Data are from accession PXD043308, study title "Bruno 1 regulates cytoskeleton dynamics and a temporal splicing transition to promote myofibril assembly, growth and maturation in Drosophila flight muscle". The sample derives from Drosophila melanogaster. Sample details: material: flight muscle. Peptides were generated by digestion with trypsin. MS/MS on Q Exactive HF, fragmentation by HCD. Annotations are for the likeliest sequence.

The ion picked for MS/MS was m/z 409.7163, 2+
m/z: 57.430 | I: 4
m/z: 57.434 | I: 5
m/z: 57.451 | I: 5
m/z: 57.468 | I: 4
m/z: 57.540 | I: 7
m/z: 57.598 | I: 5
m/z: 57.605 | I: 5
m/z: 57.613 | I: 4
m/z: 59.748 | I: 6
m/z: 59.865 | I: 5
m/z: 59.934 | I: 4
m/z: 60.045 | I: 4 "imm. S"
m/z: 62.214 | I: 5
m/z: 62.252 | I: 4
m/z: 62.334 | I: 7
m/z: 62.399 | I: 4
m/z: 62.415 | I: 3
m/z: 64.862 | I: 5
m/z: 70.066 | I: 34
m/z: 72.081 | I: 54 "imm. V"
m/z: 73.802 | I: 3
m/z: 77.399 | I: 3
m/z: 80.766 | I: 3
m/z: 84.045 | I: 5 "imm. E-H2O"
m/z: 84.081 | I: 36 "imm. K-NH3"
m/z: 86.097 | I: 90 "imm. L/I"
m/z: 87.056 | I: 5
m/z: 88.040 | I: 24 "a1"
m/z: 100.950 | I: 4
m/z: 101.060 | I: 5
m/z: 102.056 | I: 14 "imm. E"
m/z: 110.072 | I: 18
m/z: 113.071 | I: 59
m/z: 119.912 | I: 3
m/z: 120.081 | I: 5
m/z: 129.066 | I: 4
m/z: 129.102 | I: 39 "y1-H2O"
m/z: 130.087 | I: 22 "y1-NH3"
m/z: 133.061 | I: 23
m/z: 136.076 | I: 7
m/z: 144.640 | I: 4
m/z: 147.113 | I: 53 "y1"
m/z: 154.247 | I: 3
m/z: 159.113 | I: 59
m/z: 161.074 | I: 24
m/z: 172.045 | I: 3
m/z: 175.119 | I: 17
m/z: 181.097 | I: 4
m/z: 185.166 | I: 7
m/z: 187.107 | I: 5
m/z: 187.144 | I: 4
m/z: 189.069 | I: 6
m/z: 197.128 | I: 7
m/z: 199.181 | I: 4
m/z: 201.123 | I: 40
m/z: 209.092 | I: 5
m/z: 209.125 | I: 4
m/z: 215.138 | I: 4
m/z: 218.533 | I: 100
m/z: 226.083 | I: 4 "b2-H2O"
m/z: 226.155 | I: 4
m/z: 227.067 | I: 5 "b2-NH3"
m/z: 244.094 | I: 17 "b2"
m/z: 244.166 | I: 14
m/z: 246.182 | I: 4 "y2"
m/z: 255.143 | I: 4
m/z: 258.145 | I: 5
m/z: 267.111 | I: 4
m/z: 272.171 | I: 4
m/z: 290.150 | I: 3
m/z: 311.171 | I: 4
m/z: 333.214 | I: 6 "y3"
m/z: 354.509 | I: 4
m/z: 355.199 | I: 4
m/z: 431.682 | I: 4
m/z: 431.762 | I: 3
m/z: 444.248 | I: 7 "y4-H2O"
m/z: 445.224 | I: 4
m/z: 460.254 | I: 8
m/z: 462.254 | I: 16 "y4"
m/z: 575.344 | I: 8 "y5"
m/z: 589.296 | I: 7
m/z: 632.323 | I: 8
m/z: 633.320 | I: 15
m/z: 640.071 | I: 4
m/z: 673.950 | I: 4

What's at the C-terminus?
Lysine [K].

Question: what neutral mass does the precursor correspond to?
First m/z − 1.00728, then × 2: 817.418 Da.

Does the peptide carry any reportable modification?
No, none to report.

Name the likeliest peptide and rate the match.
* DQLESVK	0.95